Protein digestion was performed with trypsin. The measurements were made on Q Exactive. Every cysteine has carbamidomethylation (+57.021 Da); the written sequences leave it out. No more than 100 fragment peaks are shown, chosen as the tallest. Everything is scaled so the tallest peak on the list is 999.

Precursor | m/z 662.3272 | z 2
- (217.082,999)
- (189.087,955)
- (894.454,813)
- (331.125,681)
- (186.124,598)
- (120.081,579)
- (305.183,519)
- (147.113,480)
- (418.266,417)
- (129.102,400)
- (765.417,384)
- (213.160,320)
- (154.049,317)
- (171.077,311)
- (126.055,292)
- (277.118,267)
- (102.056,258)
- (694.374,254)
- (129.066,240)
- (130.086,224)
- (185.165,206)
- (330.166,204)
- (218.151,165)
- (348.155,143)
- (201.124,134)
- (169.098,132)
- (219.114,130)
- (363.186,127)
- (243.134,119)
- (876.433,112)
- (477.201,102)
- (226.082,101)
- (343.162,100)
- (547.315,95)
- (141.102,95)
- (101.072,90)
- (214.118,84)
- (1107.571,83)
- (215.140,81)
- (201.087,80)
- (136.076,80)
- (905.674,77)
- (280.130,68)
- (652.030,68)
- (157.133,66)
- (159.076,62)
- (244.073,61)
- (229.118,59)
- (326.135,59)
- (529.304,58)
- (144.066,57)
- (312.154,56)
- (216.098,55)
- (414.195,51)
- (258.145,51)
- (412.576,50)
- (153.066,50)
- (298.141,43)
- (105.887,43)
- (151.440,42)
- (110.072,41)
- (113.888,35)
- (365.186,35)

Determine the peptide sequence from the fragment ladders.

For the precursor at m/z 662.3272 in charge state 2+, the neutral mass is 1322.640 Da.

y series, C-terminal residue first, counted from water plus a proton (19.018):
y1 147.113: +128.095 = K
y2 218.151: +71.038 = A
y3 305.183: +87.032 = S
y4 418.266: +113.083 = L/I
y5 547.315: +129.049 = E
y6 694.374: +147.059 = F
y7 765.417: +71.043 = A
y8 894.454: +129.037 = E
y10 1107.571: +213.117 = possibly G + R, or N + V (order not shown)
From the final y ion to the whole peptide (MH+): 216.08 = possibly D + T, or E + S (order not shown)

Reading from the N-terminal end, the b series starts at a proton (1.007):
b2 217.082: +216.075 = possibly D + T, or E + S (order not shown)
b3 331.125: +114.043 = N

Joining the ladders at b 331.125 and y 894.454: 99.08 = V

So far the sequence reads <216.075>NVEAFELSAK, with masses in place of the unread parts. Mass does not tell L from I, so L stands for either.

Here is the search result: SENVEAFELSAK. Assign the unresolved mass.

216.075: SE, 216.075 by calculation
Total: 1322.635 Da calculated, 1322.640 Da from the precursor.

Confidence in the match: confident, 99%
Peak annotations: 102.056 -> imm E | 120.081 -> imm F | 129.102 -> y1-H2O | 130.086 -> y1-NH3 | 147.113 -> y1 | 159.076 -> int SA | 186.124 -> int NV-CO | 189.087 -> a2 | 201.087 -> int EA | 201.124 -> y2-NH3 | 214.118 -> int NV | 215.140 -> int EL-CO | 217.082 -> b2 | 218.151 -> y2 | 219.114 -> int AF | 229.118 -> int VE | 243.134 -> int EL | 277.118 -> int FE | 305.183 -> y3 | 312.154 -> int ELS-H2O | 330.166 -> int ELS | 331.125 -> b3 | 343.162 -> int ENV | 348.155 -> int EAF | 418.266 -> y4 | 477.201 -> int EAFE | 529.304 -> y5-H2O | 547.315 -> y5 | 694.374 -> y6 | 765.417 -> y7 | 894.454 -> y8 | 1107.571 -> y10